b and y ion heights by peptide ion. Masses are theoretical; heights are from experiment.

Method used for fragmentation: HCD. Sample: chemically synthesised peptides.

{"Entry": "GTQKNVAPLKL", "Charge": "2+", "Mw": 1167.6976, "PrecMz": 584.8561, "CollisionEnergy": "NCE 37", "mass": [132.102, 159.076, 260.197, 287.135, 314.674, 350.193, 373.281, 398.719, 415.230, 441.792, 470.334, 505.821, 519.309, 529.273, 541.371, 556.345, 628.341, 640.439, 699.378, 754.482, 796.431, 882.577, 909.515, 1010.636], "relInt": [25, 85, 999, 60, 32, 69, 94, 34, 77, 19, 559, 12, 36, 183, 200, 14, 259, 44, 461, 121, 37, 122, 167, 30], "ion": ["y1", "b2", "y2", "b3", "b6(2+)", "b7(2+)", "y3", "b8(2+)", "b4", "y8(2+)", "y4", "y9(2+)", "b10(2+)", "b5", "y5", "y10(2+)", "b6", "y6", "b7", "y7", "b8", "y8", "b9", "y9"]}

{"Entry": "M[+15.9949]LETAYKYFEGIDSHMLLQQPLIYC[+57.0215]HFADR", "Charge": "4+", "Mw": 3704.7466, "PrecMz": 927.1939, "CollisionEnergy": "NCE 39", "mass": [175.119, 181.095, 261.127, 323.159, 361.183, 390.169, 484.706, 491.217, 508.251, 541.248, 562.254, 645.310, 646.316, 710.352, 805.341, 901.409, 966.929, 968.404, 1023.471, 1081.488, 1194.572, 1256.598, 1291.625, 1419.684, 1547.742], "relInt": [979, 118, 492, 157, 224, 389, 81, 93, 447, 160, 118, 351, 183, 89, 444, 167, 116, 999, 106, 586, 202, 83, 758, 135, 131], "ion": ["y1", "y3(2+)", "b2", "y5(2+)", "y3", "b3", "y7(2+)", "b4", "y4", "y8(2+)", "b5", "y5", "y10(2+)", "y17(3+)", "y6", "b15(2+)", "b16(2+)", "y7", "b17(2+)", "y8", "y9", "b21(2+)", "y10", "y11", "y12"]}

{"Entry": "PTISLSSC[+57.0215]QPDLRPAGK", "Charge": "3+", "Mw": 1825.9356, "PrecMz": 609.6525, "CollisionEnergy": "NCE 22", "mass": [147.113, 199.108, 204.134, 312.192, 321.208, 372.224, 399.224, 427.248, 491.277, 512.308, 528.325, 571.293, 599.340, 614.809, 641.409, 658.325, 686.372, 714.867, 728.367, 758.383, 814.925, 840.922, 846.403, 853.489, 865.449, 974.461, 1186.541], "relInt": [34, 534, 25, 169, 321, 84, 155, 262, 31, 128, 27, 126, 93, 261, 97, 737, 31, 346, 46, 909, 999, 22, 29, 314, 332, 36, 57], "ion": ["y1", "b2", "y2", "b3", "y6(2+)", "y4", "b4", "y8(2+)", "y9(2+)", "b5", "y5", "y10(2+)", "b6", "y11(2+)", "y6", "y12(2+)", "b7", "y13(2+)", "b13(2+)", "y14(2+)", "y15(2+)", "b16(2+)", "b8", "y8", "y16(2+)", "b9", "b11"]}

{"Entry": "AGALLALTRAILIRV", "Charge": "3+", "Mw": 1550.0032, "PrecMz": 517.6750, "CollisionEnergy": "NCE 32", "mass": [118.086, 129.066, 200.103, 313.187, 387.271, 420.793, 426.271, 471.316, 497.308, 500.355, 527.858, 563.377, 613.440, 619.919, 676.461, 684.477, 711.980, 740.490, 938.578], "relInt": [17, 105, 215, 110, 18, 10, 33, 71, 15, 41, 200, 821, 12, 999, 364, 34, 195, 284, 11], "ion": ["y1", "b2", "b3", "b4", "y3", "y7(2+)", "b5", "y8(2+)", "b6", "y4", "y9(2+)", "y10(2+)", "y5", "y11(2+)", "y12(2+)", "y6", "y13(2+)", "y14(2+)", "b10"]}

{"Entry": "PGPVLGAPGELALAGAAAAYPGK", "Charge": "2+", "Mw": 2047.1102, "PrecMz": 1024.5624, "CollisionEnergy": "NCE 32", "mass": [147.113, 155.081, 204.134, 252.134, 301.187, 351.203, 464.287, 521.308, 530.793, 535.287, 587.335, 592.345, 606.325, 677.362, 728.893, 746.420, 748.399, 764.412, 805.420, 849.465, 875.462, 876.457, 947.525, 988.546, 989.541, 1059.583, 1060.579, 1172.667, 1173.663, 1243.704, 1300.726, 1302.705, 1359.727, 1371.763, 1442.800, 1456.779, 1513.837, 1527.817, 1584.838, 1584.874, 1697.922, 1747.938], "relInt": [65, 117, 111, 78, 999, 473, 229, 100, 49, 55, 67, 376, 62, 53, 10, 9, 21, 4, 64, 4, 37, 63, 15, 27, 45, 62, 58, 33, 42, 25, 10, 8, 13, 13, 12, 212, 9, 24, 96, 96, 26, 17], "ion": ["y1", "b2", "y2", "b3", "y3", "b4", "b5", "b6", "y12(2+)", "y5", "y13(2+)", "b7", "y6", "y7", "y16(2+)", "b9", "y8", "y17(2+)", "y9", "y19(2+)", "b10", "y10", "y21(2+)", "b11", "y11", "b12", "y12", "b13", "y13", "b14", "b15", "y14", "y15", "b16", "b17", "y16", "b18", "y17", "y18", "b19", "y19", "b20"]}

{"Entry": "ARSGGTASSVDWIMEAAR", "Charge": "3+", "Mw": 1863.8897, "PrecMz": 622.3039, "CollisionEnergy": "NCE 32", "mass": [158.092, 175.119, 246.156, 289.142, 301.156, 317.193, 344.672, 345.684, 429.220, 437.723, 446.236, 495.236, 530.268, 577.276, 588.276, 601.305, 644.818, 668.322, 688.337, 690.360, 775.369, 874.438, 876.440, 989.465, 991.467, 1090.535, 1175.544, 1177.567, 1264.599, 1288.628], "relInt": [18, 113, 66, 17, 45, 154, 15, 12, 31, 10, 225, 58, 72, 999, 90, 158, 17, 19, 127, 545, 232, 132, 310, 650, 496, 58, 153, 29, 13, 25], "ion": ["b3(2+)", "y1", "y2", "y5(2+)", "b7(2+)", "y3", "b8(2+)", "y6(2+)", "b5", "b10(2+)", "y4", "b11(2+)", "b6", "y5", "b12(2+)", "b7", "b13(2+)", "y12(2+)", "b8", "y6", "b9", "b10", "y7", "b11", "y8", "y9", "b12", "y10", "y11", "b13"]}

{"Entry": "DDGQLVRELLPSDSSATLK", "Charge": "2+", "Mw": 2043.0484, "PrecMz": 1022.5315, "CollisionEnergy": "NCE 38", "mass": [147.113, 231.061, 260.197, 288.083, 361.245, 416.141, 432.282, 519.314, 529.225, 570.306, 606.346, 618.833, 721.373, 784.395, 808.405, 905.457, 907.505, 913.437, 1018.542, 1026.521, 1139.605, 1323.690, 1438.717], "relInt": [507, 87, 386, 24, 294, 140, 97, 87, 102, 22, 170, 14, 40, 86, 22, 263, 70, 195, 56, 311, 999, 42, 170], "ion": ["y1", "b2", "y2", "b3", "y3", "b4", "y4", "y5", "b5", "b10(2+)", "y6", "b11(2+)", "y7", "b7", "y8", "y9", "y17(2+)", "b8", "y10", "b9", "b10", "b12", "b13"]}

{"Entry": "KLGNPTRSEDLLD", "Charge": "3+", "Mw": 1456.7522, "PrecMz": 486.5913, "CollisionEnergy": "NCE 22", "mass": [134.045, 247.129, 492.267, 549.781, 606.323, 662.865, 1211.638], "relInt": [214, 83, 5, 160, 999, 576, 5], "ion": ["y1", "y2", "b9(2+)", "b10(2+)", "b11(2+)", "b12(2+)", "b11"]}

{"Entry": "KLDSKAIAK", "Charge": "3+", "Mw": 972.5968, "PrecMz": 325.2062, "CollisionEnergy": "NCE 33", "mass": [147.113, 218.150, 242.186, 265.687, 309.203, 331.234, 357.213, 366.716, 402.271, 423.258, 444.245, 530.366, 617.398, 643.377, 732.425], "relInt": [858, 999, 104, 47, 130, 289, 105, 41, 563, 29, 97, 42, 91, 35, 111], "ion": ["y1", "y2", "b2", "y5(2+)", "y6(2+)", "y3", "b3", "y7(2+)", "y4", "y8(2+)", "b4", "y5", "y6", "b6", "y7"]}